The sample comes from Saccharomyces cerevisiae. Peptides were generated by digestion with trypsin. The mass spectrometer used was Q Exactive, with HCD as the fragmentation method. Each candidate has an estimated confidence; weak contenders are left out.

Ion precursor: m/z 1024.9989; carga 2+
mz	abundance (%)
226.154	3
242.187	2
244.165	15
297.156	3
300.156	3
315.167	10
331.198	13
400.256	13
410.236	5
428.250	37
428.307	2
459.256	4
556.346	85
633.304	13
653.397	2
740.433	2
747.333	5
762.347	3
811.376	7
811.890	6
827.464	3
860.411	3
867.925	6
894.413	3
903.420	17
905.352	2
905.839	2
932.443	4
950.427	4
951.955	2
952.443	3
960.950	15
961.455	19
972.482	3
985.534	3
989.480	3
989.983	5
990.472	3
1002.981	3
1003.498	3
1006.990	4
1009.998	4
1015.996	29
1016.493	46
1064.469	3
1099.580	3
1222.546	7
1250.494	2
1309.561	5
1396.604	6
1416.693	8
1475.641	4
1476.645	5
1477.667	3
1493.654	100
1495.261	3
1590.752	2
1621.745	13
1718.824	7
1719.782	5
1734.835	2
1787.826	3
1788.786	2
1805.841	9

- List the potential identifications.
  {"KGEIKPSSGTNSTEC[+71.0371]QSPK": 0.90}

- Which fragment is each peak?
    226.15 y2-H2O
  242.19 IK internal
  244.17 y2
  297.16 b3-H2O
  300.16 GEI internal
  315.17 b3
  331.20 y3
  400.26 a4
  410.24 b4-H2O
  428.25 b4
  459.26 y4
  556.35 b5
  633.30 y5
  653.40 b6
  740.43 b7
  747.33 y14^2
  762.35 y6
  811.38 y15^2
  827.46 b8
  867.93 y16^2
  894.41 b17-H2O^2
  903.42 b17^2
  932.44 y17^2
  950.43 y8
  951.96 b18^2
  952.44 y18-NH3^2
  960.95 y18^2
  961.46 y18^2+i
  985.53 b10
  1016.00 prec-H2O^2
  1016.49 prec-NH3^2
  1064.47 y9
  1099.58 b11
  1222.55 y11
  1309.56 y12
  1396.60 y13
  1416.69 b14
  1475.64 y14-H2O
  1476.65 y14-NH3
  1493.65 y14
  1590.75 b15
  1621.75 y15
  1718.82 b16
  1734.84 y16
  1787.83 b17-H2O
  1805.84 b17

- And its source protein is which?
  5'-3' exoribonuclease 1 (XRN1, P22147), residues 1494 to 1512.

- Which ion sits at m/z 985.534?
  m/z 985.534 is identified as b10, representing the first 10 residues (KGEIKPSSGT), charge 1+.